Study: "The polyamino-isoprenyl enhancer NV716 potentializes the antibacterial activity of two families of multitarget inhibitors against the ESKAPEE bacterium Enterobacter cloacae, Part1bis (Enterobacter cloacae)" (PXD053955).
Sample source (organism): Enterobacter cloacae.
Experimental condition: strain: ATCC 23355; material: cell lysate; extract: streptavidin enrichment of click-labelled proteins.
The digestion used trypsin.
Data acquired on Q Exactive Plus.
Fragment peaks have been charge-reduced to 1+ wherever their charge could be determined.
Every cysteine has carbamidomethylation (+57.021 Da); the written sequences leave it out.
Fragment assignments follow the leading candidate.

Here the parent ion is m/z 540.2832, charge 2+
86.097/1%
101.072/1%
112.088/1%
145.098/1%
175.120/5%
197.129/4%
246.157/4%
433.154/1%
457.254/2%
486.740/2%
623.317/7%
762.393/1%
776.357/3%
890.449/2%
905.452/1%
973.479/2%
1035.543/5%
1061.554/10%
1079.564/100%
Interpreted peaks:
m/z 175.120: y(1) +R
m/z 623.317: y(5)
m/z 457.254: b(4)
m/z 905.452: b(8)
m/z 762.393: y(6)-NH3
m/z 890.449: y(7)-NH3
m/z 145.098: a(2)
m/z 1079.564: parent
m/z 101.072: immonium Q
m/z 112.088: immonium R-NH3
Sequences that fit:
1. ATQRPYTSR, high, 90%
Mods: none
Elemental formula: C45H74N16O15
Error: -0.1 ppm
Matched intensity: 79%
Measured neutral mass: 1078.552 Da
Stretches of unproven order: A1-R4, P5-S8